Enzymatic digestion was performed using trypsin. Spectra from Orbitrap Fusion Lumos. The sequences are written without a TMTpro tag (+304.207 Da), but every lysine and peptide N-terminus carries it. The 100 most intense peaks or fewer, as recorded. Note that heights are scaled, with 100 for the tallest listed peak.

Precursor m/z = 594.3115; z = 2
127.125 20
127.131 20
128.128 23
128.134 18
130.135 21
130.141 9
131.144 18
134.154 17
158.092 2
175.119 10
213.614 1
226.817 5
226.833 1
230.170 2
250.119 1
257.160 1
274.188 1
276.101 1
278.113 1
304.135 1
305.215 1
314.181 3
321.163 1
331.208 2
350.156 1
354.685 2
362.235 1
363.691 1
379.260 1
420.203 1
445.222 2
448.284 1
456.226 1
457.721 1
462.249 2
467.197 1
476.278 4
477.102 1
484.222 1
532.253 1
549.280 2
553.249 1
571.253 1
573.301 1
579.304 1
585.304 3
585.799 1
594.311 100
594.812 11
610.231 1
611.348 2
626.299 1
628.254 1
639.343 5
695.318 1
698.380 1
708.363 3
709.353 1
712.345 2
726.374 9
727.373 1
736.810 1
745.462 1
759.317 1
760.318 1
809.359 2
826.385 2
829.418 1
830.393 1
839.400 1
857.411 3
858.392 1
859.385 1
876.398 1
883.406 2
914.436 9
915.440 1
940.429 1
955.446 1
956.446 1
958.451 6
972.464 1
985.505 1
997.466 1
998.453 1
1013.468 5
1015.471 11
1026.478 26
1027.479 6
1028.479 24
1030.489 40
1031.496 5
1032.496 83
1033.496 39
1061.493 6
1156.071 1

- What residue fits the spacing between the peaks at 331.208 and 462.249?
  The gap comes to 131.041. The residue that fits is methionine (M), residue mass 131.040.

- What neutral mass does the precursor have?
  Subtract 1.00728 from the m/z and multiply the result by 2: 1186.608 Da.

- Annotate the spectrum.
  175.119 y1, 274.188 y2, 331.208 y3, 462.249 y4, 549.280 y5, 712.345 y6, 826.385 y7, 362.235 b1, 476.278 b2, 639.343 b3, 726.374 b4, 857.411 b5, 914.436 b6, 158.092 y1-NH3, 257.160 y2-NH3, 314.181 y3-NH3, 445.222 y4-NH3, 532.253 y5-NH3, 695.318 y6-NH3, 809.359 y7-NH3, 708.363 b4-H2O, 709.353 b4-NH3, 839.400 b5-H2O, 448.284 a2, 611.348 a3, 698.380 a4, 829.418 a5, 585.304 prec-H2O^2+, 594.311 prec^2+, 276.101 int. SMG, 305.215 intact tag, 127.125 tag reporter, 127.131 tag reporter, 128.128 tag reporter, 128.134 tag reporter, 130.135 tag reporter, 130.141 tag reporter, 131.144 tag reporter, 134.154 tag reporter, 594.812 prec^2+ 13C, 727.373 b4 13C, 915.440 b6 13C

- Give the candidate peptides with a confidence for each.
  GNYSMGVR
How sure: 99%

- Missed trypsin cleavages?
  No missed sites.

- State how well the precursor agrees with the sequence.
  Computed m/z 594.3117, giving -0.4 ppm error.

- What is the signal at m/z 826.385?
  Peak m/z 826.385 -> y7: the last 7 residues (NYSMGVR), charge 1+.

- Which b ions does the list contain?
  b1, b2, b3, b4, b5 and b6.